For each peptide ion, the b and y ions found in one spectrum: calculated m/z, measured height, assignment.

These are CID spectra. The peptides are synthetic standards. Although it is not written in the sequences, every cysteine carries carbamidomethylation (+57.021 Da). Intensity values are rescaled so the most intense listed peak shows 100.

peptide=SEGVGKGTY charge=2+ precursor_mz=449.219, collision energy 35
182.081=10 (y1)
217.082=42 (b2)
274.103=11 (b3)
340.150=2 (y3)
341.182=1 (y7(2+))
373.172=26 (b4)
405.703=1 (y8(2+))
468.245=2 (y4)
525.267=62 (y5)
558.288=3 (b6)
624.335=6 (y6)
681.357=100 (y7)
716.357=17 (b8)

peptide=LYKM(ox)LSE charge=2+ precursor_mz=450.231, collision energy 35
148.060=10 (y1)
235.092=15 (y2)
276.646=1 (b4(2+))
277.155=23 (b2)
348.177=1 (y3)
376.704=8 (b6(2+))
393.689=2 (y6(2+))
405.250=2 (b3)
495.212=3 (y4)
552.285=2 (b4)
623.307=100 (y5)
665.369=20 (b5)
752.401=20 (b6)
786.370=18 (y6)

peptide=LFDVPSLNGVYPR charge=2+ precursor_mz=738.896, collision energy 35
261.160=3 (b2)
272.172=2 (y2)
376.187=25 (b3)
435.235=9 (y3)
475.255=19 (b4)
501.772=6 (y9(2+))
551.306=3 (y10(2+))
572.308=1 (b5)
591.325=3 (y5)
705.368=5 (y6)
772.424=2 (b7)
886.467=1 (b8)
905.484=3 (y8)
1002.537=100 (y9)
1042.557=8 (b10)
1101.605=2 (y10)
1205.620=5 (b11)
1216.632=7 (y11)

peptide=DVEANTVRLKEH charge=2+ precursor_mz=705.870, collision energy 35
215.103=4 (b2)
285.119=17 (y2)
344.145=9 (b3)
413.214=9 (y3)
415.182=6 (b4)
441.761=2 (y7(2+))
443.225=1 (b8(2+))
498.783=7 (y8(2+))
499.767=2 (b9(2+))
526.298=21 (y4)
529.225=2 (b5)
534.301=60 (y9(2+))
563.814=3 (b10(2+))
598.823=32 (y10(2+))
628.336=34 (b11(2+))
630.273=12 (b6)
648.357=85 (y11(2+))
682.399=47 (y5)
729.341=2 (b7)
781.468=23 (y6)
882.516=24 (y7)
885.442=26 (b8)
996.559=29 (y8)
998.527=25 (b9)
1067.596=20 (y9)
1126.621=100 (b10)
1196.638=10 (y10)
1255.664=94 (b11)

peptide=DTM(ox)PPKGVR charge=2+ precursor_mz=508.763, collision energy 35
175.119=4 (y1)
217.082=2 (b2)
278.682=2 (y5(2+))
327.208=22 (y6(2+))
331.209=8 (y3)
364.117=10 (b3)
400.726=37 (y7(2+))
451.250=62 (y8(2+))
459.304=5 (y4)
461.170=1 (b4)
556.357=8 (y5)
653.409=100 (y6)
686.318=1 (b6)
743.339=2 (b7)
800.445=2 (y7)
842.408=4 (b8)

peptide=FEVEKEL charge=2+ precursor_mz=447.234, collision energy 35
132.102=2 (y1)
261.145=1 (y2)
277.118=68 (b2)
376.187=11 (b3)
381.687=9 (b6(2+))
389.239=6 (y3)
505.229=3 (b4)
518.282=17 (y4)
617.350=100 (y5)
633.324=2 (b5)
746.393=4 (y6)
762.367=10 (b6)

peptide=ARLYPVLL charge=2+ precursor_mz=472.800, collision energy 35
245.186=20 (y2)
341.230=3 (b3)
350.711=2 (b6(2+))
407.253=100 (b7(2+))
441.307=10 (y4)
504.293=10 (b4)
700.414=35 (b6)
813.498=35 (b7)

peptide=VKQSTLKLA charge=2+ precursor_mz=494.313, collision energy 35
203.139=14 (y2)
228.171=19 (b2)
331.234=12 (y3)
356.229=17 (b3)
380.732=2 (y7(2+))
393.248=5 (b7(2+))
443.261=5 (b4)
444.318=27 (y4)
449.790=100 (b8(2+))
544.309=4 (b5)
545.366=6 (y5)
632.398=21 (y6)
657.393=14 (b6)
760.456=44 (y7)
785.488=25 (b7)
898.572=1 (b8)